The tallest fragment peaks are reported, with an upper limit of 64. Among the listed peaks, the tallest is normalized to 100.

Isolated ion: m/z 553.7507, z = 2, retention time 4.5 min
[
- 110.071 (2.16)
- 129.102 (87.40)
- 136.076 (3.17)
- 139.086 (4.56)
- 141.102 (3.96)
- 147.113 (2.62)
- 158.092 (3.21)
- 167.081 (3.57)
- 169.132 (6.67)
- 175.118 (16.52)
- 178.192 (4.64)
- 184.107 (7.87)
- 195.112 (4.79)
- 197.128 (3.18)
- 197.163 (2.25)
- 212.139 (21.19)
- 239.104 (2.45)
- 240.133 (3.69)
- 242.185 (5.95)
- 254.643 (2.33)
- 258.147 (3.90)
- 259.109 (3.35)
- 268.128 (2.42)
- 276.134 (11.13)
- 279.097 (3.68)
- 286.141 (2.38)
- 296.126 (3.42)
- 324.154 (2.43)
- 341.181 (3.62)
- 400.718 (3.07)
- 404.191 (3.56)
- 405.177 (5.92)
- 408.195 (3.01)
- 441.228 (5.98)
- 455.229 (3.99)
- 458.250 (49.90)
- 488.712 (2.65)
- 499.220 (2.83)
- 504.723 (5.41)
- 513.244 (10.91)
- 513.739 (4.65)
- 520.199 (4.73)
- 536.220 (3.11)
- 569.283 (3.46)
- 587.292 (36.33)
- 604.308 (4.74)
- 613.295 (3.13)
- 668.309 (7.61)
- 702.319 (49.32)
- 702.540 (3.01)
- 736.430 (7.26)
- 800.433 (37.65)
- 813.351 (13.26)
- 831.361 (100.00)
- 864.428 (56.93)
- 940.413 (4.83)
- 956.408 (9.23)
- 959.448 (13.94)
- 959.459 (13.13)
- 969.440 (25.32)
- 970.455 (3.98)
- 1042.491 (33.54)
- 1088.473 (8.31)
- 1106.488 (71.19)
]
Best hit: M(+15.99)KEDEPWR
Probability: 99%
Modifications: oxidation on M1
Elemental formula: C47H71N13O16S
Precursor error: +0.5 ppm
Explained intensity: 49%
Neutral mass: 1105.487 Da
Peak assignments:
m/z 158.092: y1-NH3
m/z 175.118: y1
m/z 212.139: b2-CH4SO
m/z 259.109: b2-NH3
m/z 276.134: b2
m/z 341.181: b3-CH4SO
m/z 405.177: b3
m/z 441.228: y3-NH3
m/z 458.250: y3
m/z 520.199: b4
m/z 569.283: y4-H2O
m/z 587.292: y4
m/z 702.319: y5
m/z 813.351: y6-H2O
m/z 831.361: y6
m/z 959.459: y7
m/z 1106.488: precursor

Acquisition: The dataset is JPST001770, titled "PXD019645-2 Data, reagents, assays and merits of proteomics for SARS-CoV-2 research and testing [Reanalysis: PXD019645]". Proteins were digested with trypsin. MS instrument: Orbitrap Fusion Lumos.